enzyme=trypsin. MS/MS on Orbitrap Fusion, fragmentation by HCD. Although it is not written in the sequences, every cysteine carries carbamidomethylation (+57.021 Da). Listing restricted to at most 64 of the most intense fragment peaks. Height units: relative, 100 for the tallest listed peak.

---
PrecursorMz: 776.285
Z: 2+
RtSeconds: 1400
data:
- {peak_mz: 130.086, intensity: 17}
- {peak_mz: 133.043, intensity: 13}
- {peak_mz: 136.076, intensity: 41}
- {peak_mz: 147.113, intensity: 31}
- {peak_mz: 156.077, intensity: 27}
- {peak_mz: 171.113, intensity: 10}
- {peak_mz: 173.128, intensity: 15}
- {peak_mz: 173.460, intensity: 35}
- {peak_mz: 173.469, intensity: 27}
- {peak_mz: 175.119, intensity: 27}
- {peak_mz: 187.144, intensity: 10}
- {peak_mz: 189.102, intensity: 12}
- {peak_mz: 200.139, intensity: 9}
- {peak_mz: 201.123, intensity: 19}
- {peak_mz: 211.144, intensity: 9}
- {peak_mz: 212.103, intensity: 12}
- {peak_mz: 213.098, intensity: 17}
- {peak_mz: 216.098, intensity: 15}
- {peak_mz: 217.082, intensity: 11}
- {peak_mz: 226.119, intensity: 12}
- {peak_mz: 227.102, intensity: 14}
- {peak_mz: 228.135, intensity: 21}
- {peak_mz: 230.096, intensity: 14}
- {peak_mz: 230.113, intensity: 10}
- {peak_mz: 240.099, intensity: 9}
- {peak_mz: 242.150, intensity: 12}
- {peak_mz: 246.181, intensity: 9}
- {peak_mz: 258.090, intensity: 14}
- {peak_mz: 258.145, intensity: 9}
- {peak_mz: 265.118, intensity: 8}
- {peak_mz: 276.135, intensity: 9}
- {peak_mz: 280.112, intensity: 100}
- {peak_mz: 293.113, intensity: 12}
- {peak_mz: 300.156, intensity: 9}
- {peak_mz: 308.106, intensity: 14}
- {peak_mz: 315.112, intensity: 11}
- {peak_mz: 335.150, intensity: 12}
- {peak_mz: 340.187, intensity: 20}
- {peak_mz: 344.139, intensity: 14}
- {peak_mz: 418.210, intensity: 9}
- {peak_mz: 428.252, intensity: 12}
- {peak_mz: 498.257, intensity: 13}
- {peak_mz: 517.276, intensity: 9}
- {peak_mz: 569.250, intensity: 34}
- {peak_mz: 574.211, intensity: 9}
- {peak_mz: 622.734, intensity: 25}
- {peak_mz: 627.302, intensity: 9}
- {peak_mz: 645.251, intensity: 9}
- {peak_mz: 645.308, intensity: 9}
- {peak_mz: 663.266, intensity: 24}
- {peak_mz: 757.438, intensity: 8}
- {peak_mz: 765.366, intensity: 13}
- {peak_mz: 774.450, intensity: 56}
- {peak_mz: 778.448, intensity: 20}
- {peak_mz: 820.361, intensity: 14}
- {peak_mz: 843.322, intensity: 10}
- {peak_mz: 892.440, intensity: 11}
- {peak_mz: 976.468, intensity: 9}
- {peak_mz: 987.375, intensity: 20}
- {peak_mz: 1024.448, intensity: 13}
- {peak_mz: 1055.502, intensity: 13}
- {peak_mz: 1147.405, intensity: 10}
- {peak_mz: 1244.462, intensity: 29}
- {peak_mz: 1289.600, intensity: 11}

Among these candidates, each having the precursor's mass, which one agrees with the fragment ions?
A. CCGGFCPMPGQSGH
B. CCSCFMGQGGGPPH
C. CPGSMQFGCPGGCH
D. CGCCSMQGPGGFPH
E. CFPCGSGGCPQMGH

CFPCGSGGCPQMGH, choice E. Matching the b and y ions to the spectrum gives 2 for A, 1 for B, 3 for C, 1 for D and 11 for E.

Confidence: firm
What each peak is: 133.043 = a1 | 156.077 = y1 | 213.098 = y2 | 280.112 = a2 | 308.106 = b2 | 315.112 = internal PCG | 344.139 = y3 | 569.250 = y5 | 574.211 = y11++ | 622.734 = y12++ | 843.322 = y8 | 987.375 = y10 | 1147.405 = y11 | 1244.462 = y12